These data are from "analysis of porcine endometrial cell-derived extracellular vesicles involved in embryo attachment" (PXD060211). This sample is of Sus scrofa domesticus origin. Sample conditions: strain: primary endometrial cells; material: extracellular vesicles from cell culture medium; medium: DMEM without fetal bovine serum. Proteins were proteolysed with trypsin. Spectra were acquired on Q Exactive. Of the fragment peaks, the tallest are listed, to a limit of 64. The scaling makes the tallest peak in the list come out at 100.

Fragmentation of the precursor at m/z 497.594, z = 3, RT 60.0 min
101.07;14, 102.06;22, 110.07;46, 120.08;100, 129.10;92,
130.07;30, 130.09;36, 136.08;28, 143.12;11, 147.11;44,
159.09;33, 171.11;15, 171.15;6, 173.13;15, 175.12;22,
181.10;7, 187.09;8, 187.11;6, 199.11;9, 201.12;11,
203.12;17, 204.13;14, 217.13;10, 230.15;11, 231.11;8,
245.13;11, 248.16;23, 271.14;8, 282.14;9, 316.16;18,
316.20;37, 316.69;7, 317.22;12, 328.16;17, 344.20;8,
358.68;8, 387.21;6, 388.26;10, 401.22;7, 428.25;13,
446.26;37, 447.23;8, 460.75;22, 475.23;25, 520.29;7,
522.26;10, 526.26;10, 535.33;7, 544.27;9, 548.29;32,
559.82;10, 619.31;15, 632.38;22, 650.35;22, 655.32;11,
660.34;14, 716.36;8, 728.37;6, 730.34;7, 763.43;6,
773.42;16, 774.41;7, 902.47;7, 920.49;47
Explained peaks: 147.11 y1 | 204.13 y2 | 317.22 y3 | 388.26 y4 | 535.33 y5 | 632.38 y6 | 316.69 y6²⁺ | 544.27 b6 | 730.34 b7 | 129.10 y1-H2O | 130.09 y1-NH3 | 187.11 y2-NH3 | 526.26 b6-H2O | 316.16 int. PFA | 102.06 Imm-E | 120.08 Imm-F | 159.09 Imm-W
Assignment: KAADGTWEPFALGK - 99%
PTMs: none
Molecular formula: C69H103N17O20
Theoretical neutral mass: 1489.7565 Da
Matched intensity: 38%
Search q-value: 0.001